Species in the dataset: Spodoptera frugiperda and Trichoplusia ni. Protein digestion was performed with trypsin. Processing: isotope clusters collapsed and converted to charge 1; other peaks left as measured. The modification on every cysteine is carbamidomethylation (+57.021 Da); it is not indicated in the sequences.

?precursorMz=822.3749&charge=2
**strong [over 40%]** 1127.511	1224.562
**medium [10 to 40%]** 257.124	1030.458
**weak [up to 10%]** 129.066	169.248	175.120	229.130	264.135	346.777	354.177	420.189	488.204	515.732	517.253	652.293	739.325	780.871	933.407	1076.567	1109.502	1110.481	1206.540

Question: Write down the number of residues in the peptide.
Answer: 16 residues in total.

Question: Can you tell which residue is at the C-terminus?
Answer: R (arginine).

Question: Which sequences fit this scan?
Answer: GAQYPPPGHSSSSSER (confident)

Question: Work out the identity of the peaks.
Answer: 129.066 is b2, 175.120 is y1, 229.130 is a3, 257.124 is b3, 420.189 is b4, 515.732 is y10^2, 652.293 is y6, 739.325 is y7, 933.407 is y9, 1030.458 is y10, 1109.502 is y11-H2O, 1110.481 is y11-NH3, 1127.511 is y11, 1206.540 is y12-H2O, 1224.562 is y12

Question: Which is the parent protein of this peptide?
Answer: Arginine/serine-rich coiled-coil protein 2 isoform X1 (LOC113502812, A0A7E5WHT5, Trichoplusia ni), residues 249 to 264.

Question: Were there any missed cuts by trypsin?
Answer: Missed cleavages: none.

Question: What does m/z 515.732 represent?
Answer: Ion y10^2 is the peak at m/z 515.732: the last 10 residues (PGHSSSSSER), charge 2+.